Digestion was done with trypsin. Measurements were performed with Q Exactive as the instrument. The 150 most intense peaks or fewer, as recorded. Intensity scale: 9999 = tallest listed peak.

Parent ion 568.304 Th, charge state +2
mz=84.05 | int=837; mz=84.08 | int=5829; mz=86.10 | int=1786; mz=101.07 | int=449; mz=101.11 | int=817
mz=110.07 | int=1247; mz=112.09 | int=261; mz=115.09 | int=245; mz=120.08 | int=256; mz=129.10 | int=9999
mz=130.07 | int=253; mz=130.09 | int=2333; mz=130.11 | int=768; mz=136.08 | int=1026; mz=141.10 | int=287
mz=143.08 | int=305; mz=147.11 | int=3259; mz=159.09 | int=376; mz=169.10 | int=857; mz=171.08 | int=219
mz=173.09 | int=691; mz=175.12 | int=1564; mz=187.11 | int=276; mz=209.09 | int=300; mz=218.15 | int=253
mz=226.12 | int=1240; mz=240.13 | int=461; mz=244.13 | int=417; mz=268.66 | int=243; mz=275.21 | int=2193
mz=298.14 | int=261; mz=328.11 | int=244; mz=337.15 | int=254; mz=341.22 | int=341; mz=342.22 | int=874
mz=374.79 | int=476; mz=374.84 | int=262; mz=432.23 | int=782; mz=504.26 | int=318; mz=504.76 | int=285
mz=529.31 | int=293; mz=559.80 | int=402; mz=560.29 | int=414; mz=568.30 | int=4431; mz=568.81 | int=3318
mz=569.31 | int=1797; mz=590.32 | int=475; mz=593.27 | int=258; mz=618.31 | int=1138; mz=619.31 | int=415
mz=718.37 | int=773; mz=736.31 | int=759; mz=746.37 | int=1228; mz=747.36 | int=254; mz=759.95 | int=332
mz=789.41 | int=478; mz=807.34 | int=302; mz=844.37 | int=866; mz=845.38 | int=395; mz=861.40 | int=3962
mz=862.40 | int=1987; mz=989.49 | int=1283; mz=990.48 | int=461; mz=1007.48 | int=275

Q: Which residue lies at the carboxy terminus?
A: K = lysine.

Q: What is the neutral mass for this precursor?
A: 1134.593 Da, obtained as 2 × (m/z − 1.00728).

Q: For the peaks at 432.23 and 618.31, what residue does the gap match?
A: The gap is 186.08, which matches tryptophan (W), residue mass 186.08.

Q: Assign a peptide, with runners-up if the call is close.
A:
  RFGAWQDKK 0.99

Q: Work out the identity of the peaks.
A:
84.05: immonium Q-NH3
84.08: immonium K-NH3
101.07: immonium Q
101.11: immonium K
112.09: immonium R-NH3
120.08: immonium F
129.10: y1-H2O
130.09: y1-NH3
130.11: y1-H2O 13C
147.11: y1
159.09: immonium W
275.21: y2
432.23: b4
568.30: p(2+)
568.81: p(2+) 13C
569.31: p(2+) 13C2
590.32: a5
618.31: b5
619.31: b5 13C
718.37: a6
746.37: b6
844.37: b7-NH3
845.38: b7-NH3 13C
861.40: b7
862.40: b7 13C
989.49: b8
990.48: b8 13C